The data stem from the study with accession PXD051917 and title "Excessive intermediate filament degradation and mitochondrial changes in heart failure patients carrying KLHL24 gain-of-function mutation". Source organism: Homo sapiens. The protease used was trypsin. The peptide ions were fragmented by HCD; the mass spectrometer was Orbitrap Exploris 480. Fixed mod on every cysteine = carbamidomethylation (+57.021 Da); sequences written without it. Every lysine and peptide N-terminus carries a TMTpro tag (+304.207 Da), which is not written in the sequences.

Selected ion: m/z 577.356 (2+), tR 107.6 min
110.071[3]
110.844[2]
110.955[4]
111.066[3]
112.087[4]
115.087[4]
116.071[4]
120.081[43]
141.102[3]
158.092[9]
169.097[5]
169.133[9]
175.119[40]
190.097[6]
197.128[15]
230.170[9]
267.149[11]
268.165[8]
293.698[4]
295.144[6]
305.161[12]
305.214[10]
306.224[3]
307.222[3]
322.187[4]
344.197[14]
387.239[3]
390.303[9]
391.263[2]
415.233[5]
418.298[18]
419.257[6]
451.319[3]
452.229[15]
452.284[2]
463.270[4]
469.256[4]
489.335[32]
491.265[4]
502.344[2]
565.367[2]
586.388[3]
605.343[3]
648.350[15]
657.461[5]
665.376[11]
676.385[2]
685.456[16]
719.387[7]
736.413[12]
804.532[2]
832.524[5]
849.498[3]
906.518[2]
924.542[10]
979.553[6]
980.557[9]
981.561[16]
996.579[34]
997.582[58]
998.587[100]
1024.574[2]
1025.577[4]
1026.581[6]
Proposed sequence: IAPVFFR
Confidence in the match: very high
Mods: only the fixed ones | Elemental formula: C51[13C]7H89N11[15N]2O11 | Monoisotopic mass: 1152.6980 Da | Intensity explained: 45% | Bonds covered: 6 of 6 | Source protein: 3-hydroxyisobutyryl-CoA hydrolase, mitochondrial (HIBCH, Q6NVY1) | Location: 113-119 | Measured neutral mass: 1152.697 Da | Order not fixed by the main ion series: none
Fragment annotation:
ion	m/z
imm(R-NH3)	112.087
imm(F)	120.081
y1-NH3	158.092
y1	175.119
APV internal	268.165
y2-NH3	305.161
whole tag	305.214
y2	322.187
PVF internal	344.197
a1	390.303
APVF internal	415.233
b1	418.298
y3-NH3	452.229
y3	469.256
b2	489.335
PVFF internal	491.265
b3	586.388
y5-NH3	648.350
a4	657.461
y5	665.376
b4	685.456
y6-NH3	719.387
y6	736.413
a5	804.532
b5	832.524